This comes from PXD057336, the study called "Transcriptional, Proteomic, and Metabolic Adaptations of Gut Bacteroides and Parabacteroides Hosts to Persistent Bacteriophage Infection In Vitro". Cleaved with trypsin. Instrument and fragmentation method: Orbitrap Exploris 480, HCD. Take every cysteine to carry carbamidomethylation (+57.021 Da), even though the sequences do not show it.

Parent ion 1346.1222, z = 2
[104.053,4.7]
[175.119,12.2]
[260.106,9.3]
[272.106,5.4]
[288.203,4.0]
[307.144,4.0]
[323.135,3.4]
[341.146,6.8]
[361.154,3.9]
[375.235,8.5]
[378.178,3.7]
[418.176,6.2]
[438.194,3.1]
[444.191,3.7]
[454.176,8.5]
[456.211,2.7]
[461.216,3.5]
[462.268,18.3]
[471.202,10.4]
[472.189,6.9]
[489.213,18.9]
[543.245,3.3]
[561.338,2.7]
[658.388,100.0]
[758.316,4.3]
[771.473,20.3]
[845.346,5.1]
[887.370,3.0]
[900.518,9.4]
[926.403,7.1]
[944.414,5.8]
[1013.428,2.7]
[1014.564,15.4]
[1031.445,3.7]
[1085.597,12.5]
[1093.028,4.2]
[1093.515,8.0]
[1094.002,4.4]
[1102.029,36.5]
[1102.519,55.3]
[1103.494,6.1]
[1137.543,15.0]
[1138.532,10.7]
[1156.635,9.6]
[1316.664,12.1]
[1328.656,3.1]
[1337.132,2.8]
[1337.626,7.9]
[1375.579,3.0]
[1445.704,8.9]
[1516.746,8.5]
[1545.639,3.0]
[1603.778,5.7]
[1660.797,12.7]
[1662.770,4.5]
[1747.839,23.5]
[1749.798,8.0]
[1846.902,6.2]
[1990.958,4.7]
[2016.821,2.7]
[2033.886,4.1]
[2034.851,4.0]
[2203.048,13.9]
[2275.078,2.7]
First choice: GTMQAPDGSVSGSAECAANELPVSSIR - high
Elemental formula: C108H179N33O43S2 | Calculated mass: 2690.2276 Da | Mass error: +0.8 ppm | Matched intensity: 79% | Species: Bacteroides intestinalis | Measured neutral mass: 2690.230 Da
What each peak is:
  175.119 y1 +R
  288.203 y2 +I
  375.235 y3 +S
  462.268 y4 +S
  561.338 y5 +V
  658.388 y6 +P
  771.473 y7 +L
  900.518 y8 +E
  1014.564 y9 +N
  1085.597 y10 +A
  1156.635 y11 +A
  1316.664 y12 +C
  1445.704 y13 +E
  1516.746 y14 +A
  1603.778 y15 +S
  1660.797 y16 +G
  1747.839 y17 +S
  1846.902 y18 +V
  1990.958 y20 +GS
  2203.048 y22 +PD
  1102.029 y22^2+
  1137.543 y23^2+ +A
  418.176 b4
  489.213 b5 +A
  758.316 b8 +PDG
  845.346 b9 +S
  944.414 b10 +V
  1031.445 b11 +S
  1375.579 b15
  1093.028 y22-H2O^2+
  1093.515 y22-NH3^2+
  272.106 b3-H2O
  471.202 b5-H2O
  472.189 b5-NH3
  926.403 b10-H2O
  1013.428 b11-H2O
  2016.821 b21-NH3
  461.216 a5
  1337.132 p-H2O^2+
  1337.626 p-NH3^2+
  260.106 int(MQ)
  341.146 int(APDG)
  361.154 int(TMQ)
  456.211 int(PDGSV)
  543.245 int(PDGSVS)
  104.053 immonium M